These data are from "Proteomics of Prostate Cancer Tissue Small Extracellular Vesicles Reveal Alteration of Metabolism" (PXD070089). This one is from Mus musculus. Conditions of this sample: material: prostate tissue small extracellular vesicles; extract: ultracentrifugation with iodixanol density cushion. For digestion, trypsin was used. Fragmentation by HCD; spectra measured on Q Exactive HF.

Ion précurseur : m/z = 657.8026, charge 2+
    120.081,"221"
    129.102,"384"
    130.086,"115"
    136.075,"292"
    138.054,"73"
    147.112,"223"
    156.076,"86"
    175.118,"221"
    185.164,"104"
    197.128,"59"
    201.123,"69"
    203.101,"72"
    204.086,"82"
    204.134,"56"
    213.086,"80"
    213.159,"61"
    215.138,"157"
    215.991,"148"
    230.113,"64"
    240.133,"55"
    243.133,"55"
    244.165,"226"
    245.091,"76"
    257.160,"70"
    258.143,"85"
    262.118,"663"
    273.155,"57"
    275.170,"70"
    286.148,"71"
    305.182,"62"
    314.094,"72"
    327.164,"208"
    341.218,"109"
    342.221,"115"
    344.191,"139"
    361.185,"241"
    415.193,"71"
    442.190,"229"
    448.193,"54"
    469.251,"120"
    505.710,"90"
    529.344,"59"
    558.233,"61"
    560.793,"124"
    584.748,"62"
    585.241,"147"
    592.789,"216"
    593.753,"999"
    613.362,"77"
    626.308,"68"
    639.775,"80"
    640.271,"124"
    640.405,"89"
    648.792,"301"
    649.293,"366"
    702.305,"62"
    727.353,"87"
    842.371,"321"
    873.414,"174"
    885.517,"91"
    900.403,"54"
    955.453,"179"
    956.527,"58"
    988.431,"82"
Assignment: REEMVLDDSAK and a sodium ion in place of a proton (+21.982 Da), position not fixed by the fragments 0.90
Protein: Sarcoplasmic/endoplasmic reticulum calcium ATPase 1 (Atp2a1, Q8R429) | Protein positions: 573-583 | Protein's organism: Mus musculus
Annotation: 129.10 y1-H2O, 649.29 precursor-NH3(2+), 648.79 precursor-H2O(2+), 442.19 y4, 147.11 y1, 873.41 b7, 130.09 y1-NH3, 505.71 b8(2+), 286.15 b2, 415.19 b3, 201.12 y2-NH3, 584.75 b10(2+), 305.18 y3, 900.40 y8